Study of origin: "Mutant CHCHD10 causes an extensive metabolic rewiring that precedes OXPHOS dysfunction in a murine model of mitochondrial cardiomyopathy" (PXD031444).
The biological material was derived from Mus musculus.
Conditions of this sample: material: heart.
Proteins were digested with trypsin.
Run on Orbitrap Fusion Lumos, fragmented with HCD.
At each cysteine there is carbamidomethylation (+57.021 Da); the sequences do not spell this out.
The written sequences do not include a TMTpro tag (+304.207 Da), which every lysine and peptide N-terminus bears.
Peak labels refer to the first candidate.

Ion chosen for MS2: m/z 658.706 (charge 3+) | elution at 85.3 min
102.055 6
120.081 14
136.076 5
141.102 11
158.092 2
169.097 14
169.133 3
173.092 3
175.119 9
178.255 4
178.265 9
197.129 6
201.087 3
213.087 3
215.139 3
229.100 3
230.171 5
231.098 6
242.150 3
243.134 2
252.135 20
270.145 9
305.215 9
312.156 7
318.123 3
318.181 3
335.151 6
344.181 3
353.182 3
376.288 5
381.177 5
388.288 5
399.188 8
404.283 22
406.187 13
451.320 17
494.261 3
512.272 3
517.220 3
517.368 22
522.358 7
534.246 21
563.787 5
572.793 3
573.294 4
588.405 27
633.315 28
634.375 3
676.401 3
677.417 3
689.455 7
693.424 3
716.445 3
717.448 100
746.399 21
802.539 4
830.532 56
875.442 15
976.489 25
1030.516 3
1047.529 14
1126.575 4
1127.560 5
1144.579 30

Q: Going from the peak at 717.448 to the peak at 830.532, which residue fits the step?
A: The two peaks differ by 113.084; this matches leucine or isoleucine (L/I), residue mass 113.084.

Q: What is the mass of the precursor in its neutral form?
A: 1973.096 Da, found by subtracting 1.00728 from the m/z and multiplying the difference by 3.

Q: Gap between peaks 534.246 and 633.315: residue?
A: The residue matching the gap of 99.069 is valine (V), residue mass 99.068.

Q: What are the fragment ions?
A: 102.06 -> immonium E; 141.10 -> internal-PA-28; 158.09 -> y1-17; 169.10 -> internal-PA; 173.09 -> internal-AT; 175.12 -> y1; 201.09 -> internal-AE; 213.09 -> internal-TE-18; 215.14 -> internal-EL-28; 231.10 -> internal-TE; 243.13 -> internal-EL; 252.14 -> internal-PAT-18; 270.15 -> internal-PAT; 305.22 -> whole tag; 318.12 -> y2-17; 335.15 -> y2; 344.18 -> internal-TEL; 376.29 -> a1; 399.19 -> internal-PATE; 404.28 -> b1; 406.19 -> y3; 512.27 -> internal-PATEL; 517.22 -> y4-17; 517.37 -> b2; 534.25 -> y4; 563.79 -> y10-18^2; 572.79 -> y10^2; 573.29 -> y10^2 M+1; 588.41 -> b3; 633.32 -> y5; 689.46 -> a4; 717.45 -> b4; 746.40 -> y6; 802.54 -> a5; 830.53 -> b5; 875.44 -> y7; 976.49 -> y8; 1047.53 -> y9; 1126.58 -> y10-18; 1127.56 -> y10-17; 1144.58 -> y10

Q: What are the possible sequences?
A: VLAELPATELVQACR - 0.99

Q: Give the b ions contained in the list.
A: b1, b2, b3, b4 and b5.

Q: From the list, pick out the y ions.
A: y1, y2, y3, y4, y5, y6, y7, y8, y9 and y10.

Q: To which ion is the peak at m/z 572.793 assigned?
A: m/z 572.793, ion y10^2, the last 10 residues (PATELVQACR), charge 2+.